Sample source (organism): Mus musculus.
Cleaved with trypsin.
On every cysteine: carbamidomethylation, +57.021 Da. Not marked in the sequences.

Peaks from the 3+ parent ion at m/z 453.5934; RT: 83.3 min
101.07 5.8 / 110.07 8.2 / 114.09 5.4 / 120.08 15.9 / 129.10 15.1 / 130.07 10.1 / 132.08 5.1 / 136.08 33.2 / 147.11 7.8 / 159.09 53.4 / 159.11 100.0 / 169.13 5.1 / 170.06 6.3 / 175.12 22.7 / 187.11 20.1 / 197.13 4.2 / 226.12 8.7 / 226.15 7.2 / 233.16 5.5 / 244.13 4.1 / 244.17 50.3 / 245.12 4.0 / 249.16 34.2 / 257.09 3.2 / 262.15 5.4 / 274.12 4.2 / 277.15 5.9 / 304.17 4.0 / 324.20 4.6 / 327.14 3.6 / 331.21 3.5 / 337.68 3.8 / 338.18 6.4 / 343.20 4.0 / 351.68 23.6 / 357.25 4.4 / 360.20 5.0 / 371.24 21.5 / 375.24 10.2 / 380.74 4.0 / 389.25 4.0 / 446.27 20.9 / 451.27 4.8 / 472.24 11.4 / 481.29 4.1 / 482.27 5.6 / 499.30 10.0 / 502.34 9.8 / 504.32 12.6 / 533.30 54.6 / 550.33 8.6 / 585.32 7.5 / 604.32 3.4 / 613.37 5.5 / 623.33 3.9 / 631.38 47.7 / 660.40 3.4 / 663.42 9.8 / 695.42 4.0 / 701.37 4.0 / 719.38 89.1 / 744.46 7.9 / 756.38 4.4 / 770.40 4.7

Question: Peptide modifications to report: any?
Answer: No.

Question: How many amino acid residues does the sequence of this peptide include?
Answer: Number of residues: 12.

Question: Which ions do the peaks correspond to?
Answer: 120.08 = immonium F, 129.10 = y1-H2O, 147.11 = y1, 226.12 = b2-H2O, 226.15 = y2-H2O, 244.13 = b2, 244.17 = y2, 343.20 = b3, 357.25 = y3, 472.24 = b4, 504.32 = y4, 585.32 = b5, 660.40 = y6, 756.38 = b7

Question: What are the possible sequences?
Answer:
  KDVEINGVFIPK (prob. 0.99)
Likely also present: ISHLVLPVQPVR, charge 3, m/z 453.28; its peaks: 175.12 = y1, 338.18 = b3, 371.24 = y3, 451.27 = b4, 499.30 = y4, 550.33 = b5, 663.42 = b6, 695.42 = y6